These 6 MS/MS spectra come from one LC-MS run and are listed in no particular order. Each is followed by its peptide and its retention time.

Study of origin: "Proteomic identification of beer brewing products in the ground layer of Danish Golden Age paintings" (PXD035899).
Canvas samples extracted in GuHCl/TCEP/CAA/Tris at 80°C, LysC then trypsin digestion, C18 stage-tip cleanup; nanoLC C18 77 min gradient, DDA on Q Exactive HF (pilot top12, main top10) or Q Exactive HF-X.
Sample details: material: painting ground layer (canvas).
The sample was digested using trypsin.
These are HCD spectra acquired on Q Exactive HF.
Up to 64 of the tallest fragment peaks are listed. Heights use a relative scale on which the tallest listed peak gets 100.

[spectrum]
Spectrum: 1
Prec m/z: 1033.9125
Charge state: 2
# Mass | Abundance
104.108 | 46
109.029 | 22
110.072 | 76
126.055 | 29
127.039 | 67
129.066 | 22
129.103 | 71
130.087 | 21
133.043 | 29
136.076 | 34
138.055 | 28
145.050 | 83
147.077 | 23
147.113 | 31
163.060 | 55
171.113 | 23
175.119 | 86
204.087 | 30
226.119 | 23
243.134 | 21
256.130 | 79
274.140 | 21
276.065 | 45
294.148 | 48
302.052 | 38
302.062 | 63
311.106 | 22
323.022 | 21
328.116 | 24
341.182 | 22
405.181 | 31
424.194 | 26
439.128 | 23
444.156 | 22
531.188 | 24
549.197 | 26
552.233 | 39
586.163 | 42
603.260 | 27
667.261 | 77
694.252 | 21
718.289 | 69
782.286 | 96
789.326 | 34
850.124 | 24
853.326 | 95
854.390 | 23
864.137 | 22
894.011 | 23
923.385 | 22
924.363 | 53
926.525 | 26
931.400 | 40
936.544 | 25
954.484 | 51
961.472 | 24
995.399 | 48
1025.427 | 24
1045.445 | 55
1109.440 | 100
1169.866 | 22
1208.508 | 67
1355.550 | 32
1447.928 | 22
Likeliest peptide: SSVC(cam)DYM(ox)VNAAADDEEM(ox)K
Estimated probability: 99%
Identified fragments:
  147.113 y1
  294.148 y2
  552.233 y4
  667.261 y5
  782.286 y6
  853.326 y7
  924.363 y8
  995.399 y9
  1109.440 y10
  1208.508 y11
  1355.550 y12
  274.140 b3
  549.197 b5
  129.103 y1-H2O
  130.087 y1-NH3
  405.181 y3-H2O
  603.260 y5-CH4SO
  718.289 y6-CH4SO
  789.326 y7-CH4SO
  931.400 y9-CH4SO
  1045.445 y10-CH4SO
  256.130 b3-H2O
  531.188 b5-H2O
  694.252 b6-H2O
  147.077 a2
  439.128 int C(cam)DY
  586.163 int C(cam)DYM(ox)
  133.043 imm(C(cam))
  136.076 imm(Y)
Retention time: 24.5 min

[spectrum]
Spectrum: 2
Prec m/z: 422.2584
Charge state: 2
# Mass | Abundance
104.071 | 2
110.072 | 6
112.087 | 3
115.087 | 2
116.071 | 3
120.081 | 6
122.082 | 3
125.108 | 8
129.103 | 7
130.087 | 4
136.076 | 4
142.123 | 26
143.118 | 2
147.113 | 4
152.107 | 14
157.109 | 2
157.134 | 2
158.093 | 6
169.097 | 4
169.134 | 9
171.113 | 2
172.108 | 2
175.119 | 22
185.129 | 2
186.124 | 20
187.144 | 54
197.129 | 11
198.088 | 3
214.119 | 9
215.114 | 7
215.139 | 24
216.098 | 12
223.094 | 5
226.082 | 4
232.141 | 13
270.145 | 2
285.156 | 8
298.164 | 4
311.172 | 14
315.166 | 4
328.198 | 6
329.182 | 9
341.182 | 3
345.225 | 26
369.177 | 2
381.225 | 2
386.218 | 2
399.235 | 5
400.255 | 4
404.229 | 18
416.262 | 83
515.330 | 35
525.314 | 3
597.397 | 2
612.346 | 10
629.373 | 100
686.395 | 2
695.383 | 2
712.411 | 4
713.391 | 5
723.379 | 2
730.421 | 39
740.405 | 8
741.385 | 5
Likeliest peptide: LTNVALGR
Estimated probability: 99%
Identified fragments:
  175.119 y1
  232.141 y2
  345.225 y3
  416.262 y4
  515.330 y5
  629.373 y6
  730.421 y7
  215.139 b2
  329.182 b3
  157.109 y1-H2O
  158.093 y1-NH3
  215.114 y2-NH3
  328.198 y3-NH3
  399.235 y4-NH3
  612.346 y6-NH3
  712.411 y7-H2O
  713.391 y7-NH3
  197.129 b2-H2O
  311.172 b3-H2O
  187.144 a2
  143.118 int VA-CO
  157.134 int AL-CO
  171.113 int VA
  185.129 int AL
  186.124 int NV-CO
  198.088 int TN-H2O
  214.119 int NV
  216.098 int TN
  285.156 int NVA
  315.166 int TNV
  112.087 imm(R-NH3)
Retention time: 21.7 min

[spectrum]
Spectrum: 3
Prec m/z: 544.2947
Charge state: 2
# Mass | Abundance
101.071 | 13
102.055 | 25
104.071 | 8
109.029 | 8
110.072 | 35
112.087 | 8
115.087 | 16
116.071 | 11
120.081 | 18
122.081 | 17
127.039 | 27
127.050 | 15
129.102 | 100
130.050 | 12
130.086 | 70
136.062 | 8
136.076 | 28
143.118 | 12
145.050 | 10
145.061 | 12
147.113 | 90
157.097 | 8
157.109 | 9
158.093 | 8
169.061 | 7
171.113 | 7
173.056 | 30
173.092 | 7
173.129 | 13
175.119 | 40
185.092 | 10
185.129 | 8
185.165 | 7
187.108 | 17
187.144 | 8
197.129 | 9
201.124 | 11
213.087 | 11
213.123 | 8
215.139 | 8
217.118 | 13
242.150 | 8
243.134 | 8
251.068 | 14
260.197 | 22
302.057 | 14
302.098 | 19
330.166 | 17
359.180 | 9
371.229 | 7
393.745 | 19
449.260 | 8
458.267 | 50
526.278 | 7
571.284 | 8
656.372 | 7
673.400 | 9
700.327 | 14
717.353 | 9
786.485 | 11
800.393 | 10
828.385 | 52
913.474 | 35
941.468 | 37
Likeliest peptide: GDELREQLK
Estimated probability: 99%
Identified fragments:
  147.113 y1
  260.197 y2
  673.400 y5
  786.485 y6
  393.745 y6++
  458.267 y7++
  173.056 b2
  302.098 b3
  571.284 b5
  700.327 b6
  828.385 b7
  941.468 b8
  129.102 y1-H2O
  130.086 y1-NH3
  371.229 y3-NH3
  656.372 y5-NH3
  449.260 y7-H2O++
  145.061 a2
  800.393 a7
  913.474 a8
  101.071 imm(Q)
  102.055 imm(E)
  112.087 imm(R-NH3)
Retention time: 17.1 min

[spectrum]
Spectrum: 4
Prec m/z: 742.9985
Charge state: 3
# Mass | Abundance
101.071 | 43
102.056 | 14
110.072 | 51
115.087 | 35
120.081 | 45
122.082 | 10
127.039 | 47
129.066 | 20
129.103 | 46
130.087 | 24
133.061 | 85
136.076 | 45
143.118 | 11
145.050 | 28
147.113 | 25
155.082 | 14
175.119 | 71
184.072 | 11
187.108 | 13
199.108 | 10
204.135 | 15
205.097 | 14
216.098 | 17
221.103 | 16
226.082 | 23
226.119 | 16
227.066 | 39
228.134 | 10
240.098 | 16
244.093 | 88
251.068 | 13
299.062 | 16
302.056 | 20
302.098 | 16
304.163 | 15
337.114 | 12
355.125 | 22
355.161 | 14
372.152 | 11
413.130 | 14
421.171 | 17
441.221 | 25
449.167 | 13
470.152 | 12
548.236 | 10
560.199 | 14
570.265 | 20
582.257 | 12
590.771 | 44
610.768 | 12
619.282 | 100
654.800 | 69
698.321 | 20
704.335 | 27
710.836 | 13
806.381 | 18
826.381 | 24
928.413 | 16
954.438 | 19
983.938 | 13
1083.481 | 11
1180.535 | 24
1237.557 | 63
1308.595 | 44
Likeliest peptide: DQQDEGFVAGPEQQQEHER
Estimated probability: 99%
Identified fragments:
  175.119 y1
  304.163 y2
  441.221 y3
  570.265 y4
  698.321 y5
  826.381 y6
  954.438 y7
  1083.481 y8
  1180.535 y9
  590.771 y9++
  1237.557 y10
  619.282 y10++
  1308.595 y11
  654.800 y11++
  704.335 y12++
  806.381 y14++
  928.413 y16++
  244.093 b2
  372.152 b3
  582.257 y9-NH3++
  610.768 y10-NH3++
  983.938 y17-NH3++
  226.082 b2-H2O
  227.066 b2-NH3
  355.125 b3-NH3
  470.152 b4-NH3
  216.098 a2
  129.066 int AG
  155.082 int GP
  205.097 int GF
  226.119 int AGP
  228.134 int VAG
  302.098 int DEG
  355.161 int PEQ
  449.167 int DEGF
  101.071 imm(Q)
  102.056 imm(E)
  110.072 imm(H)
  120.081 imm(F)
Retention time: 22.6 min

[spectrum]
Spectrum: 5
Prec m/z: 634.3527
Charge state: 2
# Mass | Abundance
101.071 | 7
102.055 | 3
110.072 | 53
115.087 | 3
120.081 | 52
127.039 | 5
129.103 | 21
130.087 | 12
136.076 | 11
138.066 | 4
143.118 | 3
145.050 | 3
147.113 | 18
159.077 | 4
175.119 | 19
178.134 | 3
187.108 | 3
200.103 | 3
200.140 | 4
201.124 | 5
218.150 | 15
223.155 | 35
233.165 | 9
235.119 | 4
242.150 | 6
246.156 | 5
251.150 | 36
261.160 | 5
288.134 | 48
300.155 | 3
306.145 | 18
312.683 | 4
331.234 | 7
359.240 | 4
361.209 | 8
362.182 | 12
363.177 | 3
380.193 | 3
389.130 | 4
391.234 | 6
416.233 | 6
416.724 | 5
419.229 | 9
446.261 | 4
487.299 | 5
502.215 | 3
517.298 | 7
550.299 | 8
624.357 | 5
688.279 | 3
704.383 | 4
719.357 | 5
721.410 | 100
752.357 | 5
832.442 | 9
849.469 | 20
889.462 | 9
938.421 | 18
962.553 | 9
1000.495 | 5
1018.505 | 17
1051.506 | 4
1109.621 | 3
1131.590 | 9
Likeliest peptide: GTFLQPHQIAR
Estimated probability: 99%
Identified fragments:
  175.119 y1
  246.156 y2
  359.240 y3
  487.299 y4
  624.357 y5
  312.683 y5++
  721.410 y6
  361.209 y6++
  849.469 y7
  962.553 y8
  1109.621 y9
  159.077 b2
  306.145 b3
  419.229 b4
  704.383 y6-NH3
  832.442 y7-NH3
  416.724 y7-NH3++
  288.134 b3-H2O
  391.234 a4
  233.165 int FL-CO
  235.119 int PH
  242.150 int LQ
  261.160 int FL
  363.177 int QPH
  101.071 imm(Q)
  110.072 imm(H)
  120.081 imm(F)
Retention time: 25.1 min

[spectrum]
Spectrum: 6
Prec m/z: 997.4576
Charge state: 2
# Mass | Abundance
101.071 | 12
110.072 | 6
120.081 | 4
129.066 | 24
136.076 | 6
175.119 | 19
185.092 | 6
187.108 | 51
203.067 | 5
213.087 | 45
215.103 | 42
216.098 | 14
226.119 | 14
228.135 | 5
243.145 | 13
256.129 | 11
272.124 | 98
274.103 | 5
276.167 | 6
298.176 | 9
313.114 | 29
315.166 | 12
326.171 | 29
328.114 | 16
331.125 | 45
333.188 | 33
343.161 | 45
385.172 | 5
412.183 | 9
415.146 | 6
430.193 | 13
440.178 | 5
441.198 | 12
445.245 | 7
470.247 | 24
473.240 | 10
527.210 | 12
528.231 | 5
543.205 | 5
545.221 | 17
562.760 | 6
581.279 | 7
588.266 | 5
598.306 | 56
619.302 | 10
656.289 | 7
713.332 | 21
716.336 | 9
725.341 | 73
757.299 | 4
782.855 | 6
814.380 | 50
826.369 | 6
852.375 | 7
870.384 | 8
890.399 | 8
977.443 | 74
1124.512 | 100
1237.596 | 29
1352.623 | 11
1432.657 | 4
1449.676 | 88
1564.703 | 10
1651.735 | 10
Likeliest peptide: DVGASDPDIFYTDQHGTR
Estimated probability: 99%
Identified fragments:
  175.119 y1
  276.167 y2
  333.188 y3
  470.247 y4
  598.306 y5
  713.332 y6
  814.380 y7
  977.443 y8
  1124.512 y9
  562.760 y9++
  1237.596 y10
  619.302 y10++
  1352.623 y11
  1449.676 y12
  725.341 y12++
  1564.703 y13
  782.855 y13++
  1651.735 y14
  826.369 y14++
  890.399 y16++
  215.103 b2
  272.124 b3
  343.161 b4
  430.193 b5
  545.221 b6
  757.299 b8
  870.384 b9
  581.279 y5-NH3
  1432.657 y12-NH3
  716.336 y12-H2O++
  412.183 b5-H2O
  527.210 b6-H2O
  852.375 b9-H2O
  187.108 a2
  315.166 a4
  129.066 int GA
  185.092 int DP-CO
  203.067 int SD
  213.087 int DP
  216.098 int GAS
  228.135 int VGA
  274.103 int ASD
  326.171 int PDI
  328.114 int DPD
  331.125 int GASD
  415.146 int SDPD
  441.198 int DPDI
  473.240 int PDIF
  101.071 imm(Q)
  110.072 imm(H)
  120.081 imm(F)
  136.076 imm(Y)
Retention time: 32.3 min